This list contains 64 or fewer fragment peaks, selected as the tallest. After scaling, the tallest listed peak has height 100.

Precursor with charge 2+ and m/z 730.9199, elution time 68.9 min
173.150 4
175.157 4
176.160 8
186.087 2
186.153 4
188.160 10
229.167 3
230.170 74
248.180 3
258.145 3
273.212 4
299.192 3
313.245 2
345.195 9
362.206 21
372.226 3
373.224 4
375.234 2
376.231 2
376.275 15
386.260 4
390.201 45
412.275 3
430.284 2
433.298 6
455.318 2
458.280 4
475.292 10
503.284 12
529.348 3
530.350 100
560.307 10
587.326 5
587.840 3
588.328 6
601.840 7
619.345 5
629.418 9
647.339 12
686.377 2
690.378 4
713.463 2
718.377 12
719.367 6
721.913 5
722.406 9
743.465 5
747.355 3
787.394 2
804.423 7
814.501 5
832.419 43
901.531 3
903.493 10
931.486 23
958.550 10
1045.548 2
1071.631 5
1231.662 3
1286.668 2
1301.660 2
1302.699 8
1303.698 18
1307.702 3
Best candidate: (+229.16)-C(+57.02)IGSANVPGK(+229.16)
Assignment confidence: near certain
PTMs: a TMT 6/10/11-plex tag on the N-terminus, carbamidomethylation on C1 and a TMT 6/10/11-plex tag on K10; Error: +2.0 ppm; Matched intensity: 74%; Bonds covered: 9 of 9; Neutral mass: 1459.825 Da; Order taken from the database: none
Assigned peaks:
y1 376.275
y2 433.298
y3 530.350
y4 629.418
y5 743.465
y6 814.501
y7 901.531
y8 958.550
y9 1071.631
b1 390.201
b2 503.284
b3 560.307
b4 647.339
b5 718.377
b6 832.419
b7 931.486
a1 362.206
a2 475.292
a4 619.345
a5 690.378
a6 804.423
a7 903.493
precursor-H2O 2+ 721.913
precursor-NH3 2+ 722.406
int AN 186.087
int IGS 258.145
whole tag 230.170

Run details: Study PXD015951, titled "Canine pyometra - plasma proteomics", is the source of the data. Material from Canis lupus familiaris was analysed. Experimental condition: material: blood plasma. Protein cleavage by trypsin. MS instrument: Q Exactive Plus.